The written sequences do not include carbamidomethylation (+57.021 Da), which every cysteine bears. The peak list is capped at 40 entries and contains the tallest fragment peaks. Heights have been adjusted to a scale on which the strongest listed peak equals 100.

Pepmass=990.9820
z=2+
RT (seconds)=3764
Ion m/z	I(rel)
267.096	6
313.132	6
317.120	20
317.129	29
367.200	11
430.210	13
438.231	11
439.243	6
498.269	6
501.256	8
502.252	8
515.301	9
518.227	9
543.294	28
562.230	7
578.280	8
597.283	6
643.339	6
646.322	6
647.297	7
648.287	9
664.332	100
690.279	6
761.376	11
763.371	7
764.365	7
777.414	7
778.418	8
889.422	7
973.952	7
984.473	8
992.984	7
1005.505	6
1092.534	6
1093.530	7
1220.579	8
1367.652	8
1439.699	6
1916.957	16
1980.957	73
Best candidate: MGQIIAM[Oxidation]QSNNLPEAYGK
Assignment confidence: 0.99
Mods: oxidation on M7
Formula: C84H137N23O28S2
Matched intensity: 68%
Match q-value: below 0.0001
Organism: Schizosaccharomyces pombe
Observed mass: 1979.949 Da
Residues the ladder does not order: M1-Q3, P13-E14, Y16-K18
Assigned peaks: b_3 = 317.129 | y_3 = 367.200 | b_4 = 430.210 | y_4 = 438.231 | a_5 = 515.301 | internal PEAYG = 518.227 | b_5 = 543.294 | y_6-H2O = 646.322 | y_6-NH3 = 647.297 | y_6 = 664.332 | b_7 = 761.376 | y_7 = 777.414 | b_8 = 889.422 | y_9 = 1005.505 | y_10 = 1092.534 | y_10+i = 1093.530 | y_11 = 1220.579 | y_12 = 1367.652 | precursor = 1980.957

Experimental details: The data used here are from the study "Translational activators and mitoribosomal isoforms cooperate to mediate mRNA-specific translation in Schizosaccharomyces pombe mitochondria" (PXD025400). Sample source (organism): Schizosaccharomyces pombe 927. Recorded for this sample: material: mitochondria; extract: anti-cMyc immunoprecipitate. Digested with trypsin. Tandem mass spectra were obtained on timsTOF Pro.